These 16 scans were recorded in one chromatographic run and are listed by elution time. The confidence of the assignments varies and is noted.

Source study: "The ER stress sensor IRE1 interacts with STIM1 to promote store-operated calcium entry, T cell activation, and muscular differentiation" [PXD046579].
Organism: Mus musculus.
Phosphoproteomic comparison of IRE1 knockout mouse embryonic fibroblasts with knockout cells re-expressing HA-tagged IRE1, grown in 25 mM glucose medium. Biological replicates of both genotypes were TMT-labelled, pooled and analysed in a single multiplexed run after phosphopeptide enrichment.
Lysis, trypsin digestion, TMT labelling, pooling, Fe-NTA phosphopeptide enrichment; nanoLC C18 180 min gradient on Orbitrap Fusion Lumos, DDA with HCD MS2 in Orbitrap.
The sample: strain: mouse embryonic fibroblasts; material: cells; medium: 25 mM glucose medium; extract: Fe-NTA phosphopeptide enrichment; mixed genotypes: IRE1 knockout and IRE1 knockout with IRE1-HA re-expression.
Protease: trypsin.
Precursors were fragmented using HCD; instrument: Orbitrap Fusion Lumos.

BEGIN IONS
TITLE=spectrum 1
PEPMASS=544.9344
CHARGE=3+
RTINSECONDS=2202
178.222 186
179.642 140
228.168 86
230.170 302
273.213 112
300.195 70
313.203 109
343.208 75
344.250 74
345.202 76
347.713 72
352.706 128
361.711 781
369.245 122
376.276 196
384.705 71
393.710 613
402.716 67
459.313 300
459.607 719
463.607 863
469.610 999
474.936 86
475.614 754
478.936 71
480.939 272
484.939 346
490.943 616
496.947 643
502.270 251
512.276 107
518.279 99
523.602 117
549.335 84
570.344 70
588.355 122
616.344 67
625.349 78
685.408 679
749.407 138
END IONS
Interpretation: [+229.1629]-RPM[+15.9949]SS[+79.9663]PEM[+15.9949]K[+229.1629] (0.75) / [+229.1629]-RPM[+15.9949]S[+79.9663]SPEM[+15.9949]K[+229.1629] (0.15)
The peaks do not settle the modification site.
Identified fragments under the best match: intact tag = 230.170; y1 = 376.276; b5-H3PO4++ = 393.710; y2-CH4SO = 459.313; parent-H3PO4+++ = 512.276; parent-CH4SO+++ = 523.602; y3-CH4SO = 588.355; y4-CH4SO = 685.408; y4 = 749.407

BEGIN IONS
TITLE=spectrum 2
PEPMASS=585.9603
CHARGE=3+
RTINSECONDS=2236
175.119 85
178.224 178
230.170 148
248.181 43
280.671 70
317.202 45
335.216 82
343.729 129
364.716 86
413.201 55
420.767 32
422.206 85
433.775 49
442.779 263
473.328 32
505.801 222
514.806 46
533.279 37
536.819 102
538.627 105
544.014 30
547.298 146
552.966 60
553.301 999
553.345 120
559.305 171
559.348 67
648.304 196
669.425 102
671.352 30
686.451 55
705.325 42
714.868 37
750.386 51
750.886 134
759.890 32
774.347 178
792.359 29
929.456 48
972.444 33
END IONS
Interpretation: [+229.1629]-SSEDGSPT[+79.9663]PGK[+229.1629]R (0.65) / [+229.1629]-SSEDGS[+79.9663]PTPGK[+229.1629]R (0.35)
The peaks do not settle the modification site.
Identified fragments under the best match: y1 = 175.119; intact tag = 230.170; b1 = 317.202; y4-NH3++ = 335.216; y4++ = 343.729; y6-H3PO4++ = 433.775; y8-H3PO4++ = 505.801; b3 = 533.279; parent-H3PO4+++ = 553.301; b4 = 648.304; y4-NH3 = 669.425; y11-H3PO4++ = 671.352; y4 = 686.451; b5 = 705.325; b6-H2O = 774.347; b6 = 792.359; b8-H3PO4 = 972.444

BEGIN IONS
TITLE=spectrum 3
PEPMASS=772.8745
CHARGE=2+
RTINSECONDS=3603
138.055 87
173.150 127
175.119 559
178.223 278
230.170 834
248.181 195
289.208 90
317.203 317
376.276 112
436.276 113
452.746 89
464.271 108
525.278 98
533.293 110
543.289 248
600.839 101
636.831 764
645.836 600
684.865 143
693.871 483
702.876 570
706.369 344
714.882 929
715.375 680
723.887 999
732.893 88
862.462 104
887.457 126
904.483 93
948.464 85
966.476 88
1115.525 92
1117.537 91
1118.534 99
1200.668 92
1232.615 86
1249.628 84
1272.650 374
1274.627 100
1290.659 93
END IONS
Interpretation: [+229.1629]-SFS[+79.9663]SQRPGVDR (0.60) / [+229.1629]-SFSS[+79.9663]QRPGVDR (0.40)
The peaks do not settle the modification site.
Identified fragments under the best match: y1 = 175.119; intact tag = 230.170; a1 = 289.208; b1 = 317.203; a2 = 436.276; b6-H3PO4++ = 452.746; b2 = 464.271; y5-H2O = 525.278; b3-H3PO4 = 533.293; y5 = 543.289; b10-H3PO4++ = 636.831; parent-H3PO4++ = 723.887; b6-H3PO4 = 904.483; b10-H3PO4 = 1272.650

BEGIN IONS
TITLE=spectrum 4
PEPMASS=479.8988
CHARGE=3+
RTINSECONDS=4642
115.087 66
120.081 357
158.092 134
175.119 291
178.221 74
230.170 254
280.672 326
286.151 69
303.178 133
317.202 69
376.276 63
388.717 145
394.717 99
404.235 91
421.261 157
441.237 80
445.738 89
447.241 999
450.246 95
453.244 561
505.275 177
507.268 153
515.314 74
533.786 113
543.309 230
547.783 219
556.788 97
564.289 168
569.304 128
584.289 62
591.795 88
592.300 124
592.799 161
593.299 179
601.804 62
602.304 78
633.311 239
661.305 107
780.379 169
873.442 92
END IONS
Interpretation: [+229.1629]-SSRFS[+79.9663]GGFGAR (0.99)
Cleavages seen: 8 of 10
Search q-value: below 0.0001
Order not fixed by the main ion series: F4-S5, G9-A10
Identified fragments: immonium F = 120.081; y1-NH3 = 158.092; y1 = 175.119; intact tag = 230.170; b3++ = 280.672; y3-NH3 = 286.151; y3 = 303.178; b1 = 317.202; b5-H3PO4++ = 388.717; b2 = 404.235; b7-H3PO4++ = 445.738; parent-H3PO4+++ = 447.241; y4 = 450.246; y5 = 507.268; b3-NH3 = 543.309; b9-H3PO4++ = 547.783; y6 = 564.289; y7-H3PO4 = 633.311; y8-H3PO4 = 780.379

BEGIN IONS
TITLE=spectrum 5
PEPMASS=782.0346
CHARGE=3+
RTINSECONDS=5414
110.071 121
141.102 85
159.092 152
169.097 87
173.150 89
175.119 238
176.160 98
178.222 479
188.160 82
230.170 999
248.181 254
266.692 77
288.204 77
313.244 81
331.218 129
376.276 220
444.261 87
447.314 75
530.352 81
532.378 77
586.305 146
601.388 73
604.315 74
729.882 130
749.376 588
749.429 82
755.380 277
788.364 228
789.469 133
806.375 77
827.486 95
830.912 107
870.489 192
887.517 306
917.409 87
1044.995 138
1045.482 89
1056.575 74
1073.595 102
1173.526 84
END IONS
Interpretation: [+229.1629]-TASDS[+79.9663]DEQQWPEEK[+229.1629]R (0.50) / [+229.1629]-TAS[+79.9663]DSDEQQWPEEK[+229.1629]R (0.45)
The peaks do not settle the modification site.
Identified fragments under the best match: immonium W = 159.092; y1 = 175.119; intact tag = 230.170; y2++ = 266.692; b1 = 331.218; y5++ = 444.261; y2 = 532.378; b4-H2O = 586.305; b4 = 604.315; y9++ = 729.882; parent-H3PO4+++ = 749.376; b6-H3PO4 = 788.364; y5-NH3 = 870.489; y5 = 887.517; b7-H3PO4 = 917.409; y6-NH3 = 1056.575; y6 = 1073.595; b9-H3PO4 = 1173.526

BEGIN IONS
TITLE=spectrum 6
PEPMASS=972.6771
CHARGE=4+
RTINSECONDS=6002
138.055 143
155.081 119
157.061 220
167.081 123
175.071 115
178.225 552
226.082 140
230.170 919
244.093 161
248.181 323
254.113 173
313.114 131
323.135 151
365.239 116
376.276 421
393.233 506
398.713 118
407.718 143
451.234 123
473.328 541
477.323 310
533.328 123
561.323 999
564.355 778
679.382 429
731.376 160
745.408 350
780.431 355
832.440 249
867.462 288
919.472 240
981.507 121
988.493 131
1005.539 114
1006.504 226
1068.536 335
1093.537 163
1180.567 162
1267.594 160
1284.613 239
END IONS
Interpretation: [+229.1629]-YPAPSSSSSSSSSSSSSS[+79.9663]PSSVNYSESNSTDSTK[+229.1629] (0.35) / [+229.1629]-YPAPSSSSSSSSS[+79.9663]SSSSSPSSVNYSESNSTDSTK[+229.1629] (0.10) / [+229.1629]-YPAPSSSSSSSSSS[+79.9663]SSSSPSSVNYSESNSTDSTK[+229.1629] (0.10) / [+229.1629]-YPAPSSSSSSSSSSSSS[+79.9663]SPSSVNYSESNSTDSTK[+229.1629] (0.10) / another sequence or form (0.35)
The peaks do not settle the modification site.
Identified fragments under the best match: int(SS-H2O) = 157.061; int(SS) = 175.071; intact tag = 230.170; a1 = 365.239; y1 = 376.276; b1 = 393.233; y2 = 477.323; a3 = 533.328; b3 = 561.323; y3 = 564.355; y4 = 679.382; b5 = 745.408; y5 = 780.431; b6 = 832.440; y6 = 867.462; b7 = 919.472; y7 = 981.507; b8-H2O = 988.493; b8 = 1006.504; y8 = 1068.536; b9 = 1093.537; b10 = 1180.567; b11 = 1267.594; y10 = 1284.613

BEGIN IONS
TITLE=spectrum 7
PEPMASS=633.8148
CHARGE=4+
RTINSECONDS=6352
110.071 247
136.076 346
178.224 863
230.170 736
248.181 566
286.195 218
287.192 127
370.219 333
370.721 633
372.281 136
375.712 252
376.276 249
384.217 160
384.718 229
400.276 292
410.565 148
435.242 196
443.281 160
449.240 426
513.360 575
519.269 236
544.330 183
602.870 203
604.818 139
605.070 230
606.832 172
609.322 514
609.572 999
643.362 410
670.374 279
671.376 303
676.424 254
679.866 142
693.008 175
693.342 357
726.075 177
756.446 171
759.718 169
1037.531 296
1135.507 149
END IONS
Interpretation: [+229.1629]-GLLYDS[+79.9663]SEEDEERPARK[+229.1629] (0.60) / [+229.1629]-GLLYDSS[+79.9663]EEDEERPARK[+229.1629] (0.35)
The peaks do not settle the modification site.
Identified fragments under the best match: immonium Y = 136.076; intact tag = 230.170; y5+++ = 286.195; b1 = 287.192; a2 = 372.281; y1 = 376.276; b2 = 400.276; y8+++ = 410.565; b3 = 513.360; y8-NH3++ = 606.832; parent-H3PO4++++ = 609.322; parent-H3PO4++++ isotope = 609.572; b4 = 676.424; y9++ = 679.866

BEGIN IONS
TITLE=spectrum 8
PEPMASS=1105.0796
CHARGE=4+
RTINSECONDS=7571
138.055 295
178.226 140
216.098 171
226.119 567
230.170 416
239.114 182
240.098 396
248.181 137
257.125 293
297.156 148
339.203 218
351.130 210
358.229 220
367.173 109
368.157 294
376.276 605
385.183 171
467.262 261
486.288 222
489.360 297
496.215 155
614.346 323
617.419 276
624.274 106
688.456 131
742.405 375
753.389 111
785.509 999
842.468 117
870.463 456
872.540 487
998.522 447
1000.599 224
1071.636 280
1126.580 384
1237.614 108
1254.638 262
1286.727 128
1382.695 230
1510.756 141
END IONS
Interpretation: [+229.1629]-QQQQQQQQQQQQQQTSQVQVPQLQSQAQSPAQIK[+229.1629] (0.99)
Cleavages seen: 19 of 33
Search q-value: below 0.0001
Order not fixed by the main ion series: Q11-Q24, S25-Q26
Identified fragments: int(SQ) = 216.098; int(PQ) = 226.119; intact tag = 230.170; int(QQ) = 257.125; int(PAQ) = 297.156; int(PQL) = 339.203; b1 = 358.229; y1 = 376.276; int(QQQ) = 385.183; int(PQLQ) = 467.262; b2 = 486.288; y2 = 489.360; b3 = 614.346; y3 = 617.419; y4 = 688.456; b4 = 742.405; y5 = 785.509; a5 = 842.468; b5 = 870.463; y6 = 872.540; b6 = 998.522; y7 = 1000.599; y8 = 1071.636; b7 = 1126.580; b8-NH3 = 1237.614; b8 = 1254.638; y10 = 1286.727; b9 = 1382.695; b10 = 1510.756

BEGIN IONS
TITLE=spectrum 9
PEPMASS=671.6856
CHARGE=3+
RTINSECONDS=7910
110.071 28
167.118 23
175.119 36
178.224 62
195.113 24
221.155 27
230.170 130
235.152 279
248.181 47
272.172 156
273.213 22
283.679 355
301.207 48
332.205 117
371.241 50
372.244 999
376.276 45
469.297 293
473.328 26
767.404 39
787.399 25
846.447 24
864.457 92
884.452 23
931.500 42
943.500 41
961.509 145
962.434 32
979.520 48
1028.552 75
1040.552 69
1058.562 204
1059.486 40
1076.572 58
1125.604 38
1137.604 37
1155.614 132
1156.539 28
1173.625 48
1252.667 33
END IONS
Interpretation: [+229.1629]-AAPPPPPPPPPLESS[+79.9663]PR (0.80) / [+229.1629]-AAPPPPPPPPPLES[+79.9663]SPR (0.15)
The peaks do not settle the modification site.
Identified fragments under the best match: int(PP-CO) = 167.118; y1 = 175.119; int(PP) = 195.113; intact tag = 230.170; y2 = 272.172; a1 = 273.213; b1 = 301.207; b2 = 372.244; b3 = 469.297; y7-H3PO4 = 767.404; y8-H3PO4 = 864.457; y9-H3PO4 = 961.509; y8 = 962.434; y10-H3PO4 = 1058.562; y9 = 1059.486; y11-H3PO4 = 1155.614; y10 = 1156.539; y12-H3PO4 = 1252.667

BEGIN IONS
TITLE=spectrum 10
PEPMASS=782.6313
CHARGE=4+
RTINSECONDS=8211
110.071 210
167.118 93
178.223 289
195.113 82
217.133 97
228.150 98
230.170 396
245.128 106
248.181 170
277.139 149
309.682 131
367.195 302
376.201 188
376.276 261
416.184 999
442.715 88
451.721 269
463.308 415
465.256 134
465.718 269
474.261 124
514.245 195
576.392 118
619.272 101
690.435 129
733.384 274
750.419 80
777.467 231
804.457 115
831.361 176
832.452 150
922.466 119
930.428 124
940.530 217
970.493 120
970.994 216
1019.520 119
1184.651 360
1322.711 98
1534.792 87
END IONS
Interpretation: [+229.1629]-RS[+79.9663]YDVPPPPM[+15.9949]EPDHPFYSNISK[+229.1629] (0.99)
Cleavages seen: 11 of 21
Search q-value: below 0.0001
Order not fixed by the main ion series: R1-S2, Y3-D4, P7-H14, P15-F16
Identified fragments: immonium H = 110.071; int(PP-CO) = 167.118; int(PP) = 195.113; int(PF-CO) = 217.133; b2-H3PO4++ = 228.150; intact tag = 230.170; int(PF) = 245.128; b2++ = 277.139; b3-H3PO4++ = 309.682; b4-H3PO4++ = 367.195; y1 = 376.276; b4++ = 416.184; y2 = 463.308; b6-H3PO4++ = 465.256; b5++ = 465.718; b6++ = 514.245; y3 = 576.392; y4 = 690.435; b4-H3PO4 = 733.384; y5 = 777.467; b4 = 831.361; b5-H3PO4 = 832.452; b5 = 930.428; y6 = 940.530; y8 = 1184.651

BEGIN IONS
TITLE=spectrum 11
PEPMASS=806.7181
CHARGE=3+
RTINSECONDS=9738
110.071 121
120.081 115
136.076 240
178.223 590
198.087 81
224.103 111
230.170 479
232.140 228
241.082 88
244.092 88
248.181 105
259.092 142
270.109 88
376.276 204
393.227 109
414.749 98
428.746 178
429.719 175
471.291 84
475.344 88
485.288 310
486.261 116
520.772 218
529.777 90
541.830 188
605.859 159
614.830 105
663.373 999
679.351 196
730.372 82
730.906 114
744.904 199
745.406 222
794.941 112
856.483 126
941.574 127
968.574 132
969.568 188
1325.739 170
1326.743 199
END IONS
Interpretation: [+229.1629]-RAEAQALLQDYVSTQS[+79.9663]AEE (0.40) / [+229.1629]-RAEAQALLQDYVS[+79.9663]TQSAEE (0.30) / [+229.1629]-RAEAQALLQDYVST[+79.9663]QSAEE (0.20)
The peaks do not settle the modification site.
Identified fragments under the best match: immonium Y = 136.076; intact tag = 230.170; int(QD) = 244.092; y2-H2O = 259.092; b5++ = 393.227; b6++ = 428.746; b7++ = 485.288; b8++ = 541.830; b9++ = 605.859; b10++ = 663.373; b11++ = 744.904; b11++ isotope = 745.406; b6 = 856.483; a7 = 941.574; b7 = 969.568; b10 = 1325.739; b10 isotope = 1326.743

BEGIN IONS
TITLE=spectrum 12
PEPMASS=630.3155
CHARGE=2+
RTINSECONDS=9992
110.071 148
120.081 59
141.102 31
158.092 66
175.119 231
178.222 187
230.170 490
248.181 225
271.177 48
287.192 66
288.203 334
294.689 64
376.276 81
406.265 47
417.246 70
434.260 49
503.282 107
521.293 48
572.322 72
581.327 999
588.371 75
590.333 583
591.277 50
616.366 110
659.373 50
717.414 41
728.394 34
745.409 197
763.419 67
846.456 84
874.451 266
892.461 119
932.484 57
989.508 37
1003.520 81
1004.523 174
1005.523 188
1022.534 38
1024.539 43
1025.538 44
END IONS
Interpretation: [+229.1629]-GFS[+79.9663]LEELR (0.99)
Cleavages seen: 6 of 7
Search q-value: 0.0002
Order not fixed by the main ion series: L4-E5
Identified fragments: immonium F = 120.081; y1-NH3 = 158.092; y1 = 175.119; intact tag = 230.170; y2-NH3 = 271.177; b1 = 287.192; y2 = 288.203; a2 = 406.265; y3 = 417.246; b2 = 434.260; b3-H3PO4 = 503.282; parent-H3PO4++ = 581.327; b4-H3PO4 = 616.366; y5 = 659.373; y6-H3PO4 = 728.394; b5-H3PO4 = 745.409; b6-H3PO4 = 874.451

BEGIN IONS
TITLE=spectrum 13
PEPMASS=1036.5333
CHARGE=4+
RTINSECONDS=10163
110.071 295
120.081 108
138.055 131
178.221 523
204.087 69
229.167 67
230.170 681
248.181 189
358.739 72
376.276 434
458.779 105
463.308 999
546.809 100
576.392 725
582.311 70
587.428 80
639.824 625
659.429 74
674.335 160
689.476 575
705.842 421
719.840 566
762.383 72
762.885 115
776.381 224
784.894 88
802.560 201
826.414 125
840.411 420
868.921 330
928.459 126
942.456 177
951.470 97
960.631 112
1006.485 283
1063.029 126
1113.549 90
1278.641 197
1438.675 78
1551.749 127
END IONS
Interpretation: [+229.1629]-K[+229.1629]EAESC[+57.0215]DC[+57.0215]LQGFQLTHSLGGGTGSGM[+15.9949]GTLLISK[+229.1629] (0.99)
Cleavages seen: 19 of 32
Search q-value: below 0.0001
Order not fixed by the main ion series: A3-E4, S5-C6, H16-M26, G27-T28
Identified fragments: immonium H = 110.071; immonium F = 120.081; intact tag = 230.170; b2++ = 358.739; y1 = 376.276; b4++ = 458.779; y2 = 463.308; y3 = 576.392; b6++ = 582.311; b1 = 587.428; b7++ = 639.824; y4 = 689.476; b8++ = 719.840; b9++ = 776.381; y5 = 802.560; b10++ = 840.411; b11++ = 868.921; b12++ = 942.456; y7 = 960.631; b13++ = 1006.485; b14++ = 1063.029; b15++ = 1113.549; b7 = 1278.641; b8 = 1438.675; b9 = 1551.749

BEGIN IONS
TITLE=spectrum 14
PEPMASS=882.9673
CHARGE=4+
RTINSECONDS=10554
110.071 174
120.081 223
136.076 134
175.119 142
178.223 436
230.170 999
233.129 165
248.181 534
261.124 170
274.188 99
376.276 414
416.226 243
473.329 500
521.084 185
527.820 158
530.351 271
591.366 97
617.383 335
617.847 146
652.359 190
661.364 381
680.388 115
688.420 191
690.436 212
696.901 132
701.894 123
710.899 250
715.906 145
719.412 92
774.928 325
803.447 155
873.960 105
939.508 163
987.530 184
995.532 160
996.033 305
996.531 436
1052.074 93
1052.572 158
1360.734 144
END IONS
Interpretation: [+229.1629]-AK[+229.1629]C[+57.0215]ELSSSVQTDINLPYLTM[+15.9949]DASGPK[+229.1629] (0.90)
Cleavages seen: 12 of 25
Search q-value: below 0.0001
Order not fixed by the main ion series: A1-S7, T11-I13, L15-M20
Identified fragments: immonium Y = 136.076; intact tag = 230.170; int(PY-CO) = 233.129; int(PY) = 261.124; y1 = 376.276; y2 = 473.329; y3 = 530.351; y4 = 617.383; b7++ = 617.847; b8-H2O++ = 652.359; b8++ = 661.364; y5 = 688.420; b9-H2O++ = 701.894; b9++ = 710.899; b10++ = 774.928; y6 = 803.447; b12-H2O++ = 873.960; b13++ = 939.508; b14-H2O++ = 987.530; b14++ = 996.531; y11-CH4SO = 1360.734

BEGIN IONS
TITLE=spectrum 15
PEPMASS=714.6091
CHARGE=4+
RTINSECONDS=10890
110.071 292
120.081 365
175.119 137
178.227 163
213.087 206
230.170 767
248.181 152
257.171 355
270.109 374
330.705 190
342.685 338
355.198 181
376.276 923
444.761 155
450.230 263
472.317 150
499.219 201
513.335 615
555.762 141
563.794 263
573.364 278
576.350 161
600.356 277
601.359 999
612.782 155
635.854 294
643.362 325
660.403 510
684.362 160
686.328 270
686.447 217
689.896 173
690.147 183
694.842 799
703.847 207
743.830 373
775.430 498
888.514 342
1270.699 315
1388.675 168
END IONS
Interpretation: [+229.1629]-RGGS[+79.9663]DTNLNFDVPDGILDFHK[+229.1629] (0.95)
Cleavages seen: 10 of 20
Order not fixed by the main ion series: R1-N7, F10-D11, P13-I16
Identified fragments: immonium H = 110.071; immonium F = 120.081; int(PD) = 213.087; intact tag = 230.170; y2++ = 257.171; int(PDG) = 270.109; y3++ = 330.705; b5-H3PO4++ = 342.685; y1 = 376.276; y5++ = 444.761; b7-H3PO4++ = 450.230; a3 = 472.317; b7++ = 499.219; y2 = 513.335; b8++ = 555.762; b9-H3PO4++ = 563.794; b9++ = 612.782; y9++ = 635.854; y3 = 660.403; b5-H3PO4 = 684.362; b11-H3PO4++ = 694.842; b11++ = 743.830; y4 = 775.430; y5 = 888.514; y9 = 1270.699; b11-H3PO4 = 1388.675

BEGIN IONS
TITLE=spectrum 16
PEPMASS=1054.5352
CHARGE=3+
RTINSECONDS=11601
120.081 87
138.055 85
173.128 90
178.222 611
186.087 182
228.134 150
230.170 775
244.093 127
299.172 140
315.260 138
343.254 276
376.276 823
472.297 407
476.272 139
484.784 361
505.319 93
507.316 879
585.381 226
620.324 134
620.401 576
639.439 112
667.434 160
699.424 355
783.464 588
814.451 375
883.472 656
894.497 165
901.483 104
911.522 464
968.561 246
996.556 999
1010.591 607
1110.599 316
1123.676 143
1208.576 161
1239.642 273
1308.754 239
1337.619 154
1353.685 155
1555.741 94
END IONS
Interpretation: [+229.1629]-IELNDS[+79.9663]INENSDTVGQIVQYIMK[+229.1629] (0.99)
Cleavages seen: 15 of 22
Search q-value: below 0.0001
Order not fixed by the main ion series: S6-N8, N10-V14, G15-Q16
Identified fragments: int(GQ) = 186.087; int(LN) = 228.134; intact tag = 230.170; int(NE) = 244.093; int(GQI) = 299.172; a1 = 315.260; b1 = 343.254; y1 = 376.276; b2 = 472.297; y2 = 507.316; b3 = 585.381; y3 = 620.401; b4 = 699.424; y4 = 783.464; b5 = 814.451; b6-H3PO4 = 883.472; y5-NH3 = 894.497; y5 = 911.522; b7-H3PO4 = 996.556; y6 = 1010.591; b8-H3PO4 = 1110.599; y7 = 1123.676; b8 = 1208.576; b9-H3PO4 = 1239.642; y9 = 1308.754; b9 = 1337.619; b10-H3PO4 = 1353.685; b12-H3PO4 = 1555.741